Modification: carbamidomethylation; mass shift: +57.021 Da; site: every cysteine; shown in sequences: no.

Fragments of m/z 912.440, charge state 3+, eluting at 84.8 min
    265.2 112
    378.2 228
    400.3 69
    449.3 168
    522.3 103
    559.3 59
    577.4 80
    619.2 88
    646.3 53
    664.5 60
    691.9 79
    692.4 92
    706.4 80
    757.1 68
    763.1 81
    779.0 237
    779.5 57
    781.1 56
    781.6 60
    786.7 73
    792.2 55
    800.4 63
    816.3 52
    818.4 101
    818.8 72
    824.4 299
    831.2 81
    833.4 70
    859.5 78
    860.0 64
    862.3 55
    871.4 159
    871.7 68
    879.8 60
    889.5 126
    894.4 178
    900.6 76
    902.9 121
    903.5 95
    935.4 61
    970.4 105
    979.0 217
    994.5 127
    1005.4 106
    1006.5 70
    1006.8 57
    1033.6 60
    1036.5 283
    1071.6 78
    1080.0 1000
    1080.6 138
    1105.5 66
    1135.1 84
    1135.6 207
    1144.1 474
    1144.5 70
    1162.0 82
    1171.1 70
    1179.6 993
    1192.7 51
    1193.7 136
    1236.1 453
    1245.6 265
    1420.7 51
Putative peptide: TYLAQSDQSGQSSHPDLTLSPEFVK, 0.99
Elemental formula: C119H183N31O43
Bond coverage: 13 of 24
Species: Prymnesium parvum
Observed mass: 2734.298 Da
Ions assigned: y20++ (1080.0), y22++ or b11 (1179.6), y21++ (1144.1), y23++ (1236.1), y19++ (1036.5), b23++ or y11 (1245.6), y14++ (779.0), b3 (378.2), y18++ (979.0), b4 (449.3), y16++ (871.4), b9 (994.5), b2 (265.2), y4 (522.3), y8-NH3 (903.5), y5 (619.2), y21-H2O++ (1135.1), y21+++ (763.1), y6 (706.4), b5 (577.4), y12++ (691.9), y9 (1033.6), b6 (664.5), b5-H2O (559.3), b7 (779.5), b6-H2O (646.3)

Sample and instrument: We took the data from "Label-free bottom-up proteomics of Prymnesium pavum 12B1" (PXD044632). Sample from Prymnesium parvum. Sample details: strain: 12B1; material: lyophilized cell pellet; extract: tryptic peptides (urea/SDS lysate). The protease used was trypsin. The fragmentation method was CID, and the measurements were made on Orbitrap Fusion. MS2 resolution: low (0.5 m/z tolerance).